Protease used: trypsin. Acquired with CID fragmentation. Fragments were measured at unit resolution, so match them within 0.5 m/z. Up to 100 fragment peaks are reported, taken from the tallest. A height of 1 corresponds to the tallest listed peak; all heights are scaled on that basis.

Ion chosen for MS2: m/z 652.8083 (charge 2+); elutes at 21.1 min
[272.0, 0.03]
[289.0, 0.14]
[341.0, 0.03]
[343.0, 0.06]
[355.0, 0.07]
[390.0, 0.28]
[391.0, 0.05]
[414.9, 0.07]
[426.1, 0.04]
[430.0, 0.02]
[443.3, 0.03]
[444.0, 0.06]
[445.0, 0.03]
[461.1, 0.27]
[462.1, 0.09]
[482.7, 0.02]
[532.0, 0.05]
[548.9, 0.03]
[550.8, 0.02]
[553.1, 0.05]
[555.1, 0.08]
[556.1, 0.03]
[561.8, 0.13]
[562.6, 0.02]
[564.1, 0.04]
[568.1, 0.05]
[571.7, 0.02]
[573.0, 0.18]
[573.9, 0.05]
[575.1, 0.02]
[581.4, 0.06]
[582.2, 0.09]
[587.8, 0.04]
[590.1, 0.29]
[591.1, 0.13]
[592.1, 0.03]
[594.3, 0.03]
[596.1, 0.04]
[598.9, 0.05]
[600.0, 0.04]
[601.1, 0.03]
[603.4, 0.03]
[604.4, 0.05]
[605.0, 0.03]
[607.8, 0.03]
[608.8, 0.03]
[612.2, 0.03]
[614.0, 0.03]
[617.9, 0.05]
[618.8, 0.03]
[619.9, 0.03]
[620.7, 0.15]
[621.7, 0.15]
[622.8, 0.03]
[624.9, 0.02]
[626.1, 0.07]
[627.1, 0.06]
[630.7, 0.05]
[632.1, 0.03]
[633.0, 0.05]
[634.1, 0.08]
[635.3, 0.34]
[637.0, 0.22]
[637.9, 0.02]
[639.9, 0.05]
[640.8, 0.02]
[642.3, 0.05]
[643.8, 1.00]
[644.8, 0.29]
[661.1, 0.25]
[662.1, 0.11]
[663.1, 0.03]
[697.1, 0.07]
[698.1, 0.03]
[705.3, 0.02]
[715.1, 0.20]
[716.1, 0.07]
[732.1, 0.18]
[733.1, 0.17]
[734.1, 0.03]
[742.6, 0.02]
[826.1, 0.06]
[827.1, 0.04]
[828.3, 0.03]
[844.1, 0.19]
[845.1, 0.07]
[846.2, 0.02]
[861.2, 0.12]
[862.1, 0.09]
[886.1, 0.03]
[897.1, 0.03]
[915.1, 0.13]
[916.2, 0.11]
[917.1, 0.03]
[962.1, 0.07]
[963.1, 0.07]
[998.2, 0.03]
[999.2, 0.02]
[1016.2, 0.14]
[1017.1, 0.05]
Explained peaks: y2 (289.0); b4 (343.0); y3 (390.0); y3 iso1 (391.0); b5-H2O (426.1); y4 (461.1); y4 iso1 (462.1); b6-H2O (555.1); b6-H2O iso1 (556.1); y5 (590.1); y5 iso1 (591.1); b7-H2O (626.1); precursor-H2O²⁺ (643.8); y6 (661.1); y6 iso1 (662.1); b8-H2O (697.1); b8-H2O iso1 (698.1); b8 (715.1); b8 iso1 (716.1); y7 (732.1); b9-H2O (826.1); b9 (844.1); b9 iso1 (845.1); y8 (861.2); b10 (915.1); y9 (962.1); b11-H2O (998.2); b11-H2O iso1 (999.2); b11 (1016.2); b11 iso1 (1017.1)
Putative IDs: {"AAEATEAAEATNR": "near certain, 99%"}
Chemical formula: C51H85N17O23
Precursor mass error: +1.2 ppm
Share of listed intensity explained: 51%
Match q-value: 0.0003
Observed mass: 1303.602 Da
Stretches of unproven order: A1-A4, N12-R13